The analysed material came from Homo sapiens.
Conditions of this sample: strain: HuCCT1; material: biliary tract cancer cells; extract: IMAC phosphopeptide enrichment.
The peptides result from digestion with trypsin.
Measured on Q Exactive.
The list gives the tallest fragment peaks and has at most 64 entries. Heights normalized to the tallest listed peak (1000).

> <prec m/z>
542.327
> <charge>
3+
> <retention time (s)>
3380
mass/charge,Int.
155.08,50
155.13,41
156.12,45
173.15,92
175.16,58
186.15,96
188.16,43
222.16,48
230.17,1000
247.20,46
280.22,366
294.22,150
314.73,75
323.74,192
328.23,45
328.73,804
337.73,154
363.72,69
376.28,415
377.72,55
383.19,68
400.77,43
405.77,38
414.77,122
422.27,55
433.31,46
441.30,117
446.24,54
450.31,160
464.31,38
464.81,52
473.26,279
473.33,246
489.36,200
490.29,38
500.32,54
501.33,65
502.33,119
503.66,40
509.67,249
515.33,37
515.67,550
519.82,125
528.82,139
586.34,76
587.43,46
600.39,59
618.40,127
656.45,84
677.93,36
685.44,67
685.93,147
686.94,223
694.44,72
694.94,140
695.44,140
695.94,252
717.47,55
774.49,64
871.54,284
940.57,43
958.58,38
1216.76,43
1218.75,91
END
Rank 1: [TMT6plex]-K[TMT6plex]S[Phospho]PGVEIK[TMT6plex]
Posterior probability: 0.99
Modified residues: a TMT 6/10/11-plex tag on the N-terminus, a TMT 6/10/11-plex tag on K1, phosphorylation on S2 and a TMT 6/10/11-plex tag on K8
Elemental formula: C62[13C]12H129N13[15N]3O21P
Share of listed intensity explained: 44%
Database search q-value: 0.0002
From protein: BTB/POZ domain-containing protein KCTD3 (KCTD3, Q9Y597)
Position in protein: 710-717
Fragment matches:
- 230.17: whole tag
- 294.22: b1 2+
- 328.73: b2-H3PO4 2+
- 376.28: y1
- 377.72: b2 2+
- 383.19: internal PGVE
- 405.77: b4-H3PO4 2+
- 446.24: b4-NH3 2+
- 489.36: y2
- 509.67: prec-H3PO4 3+
- 519.82: b6-H3PO4 2+
- 587.43: b1
- 600.39: y3-H2O
- 618.40: y3
- 656.45: b2-H3PO4
- 717.47: y4
- 774.49: y5
- 871.54: y6
- 940.57: y7-H3PO4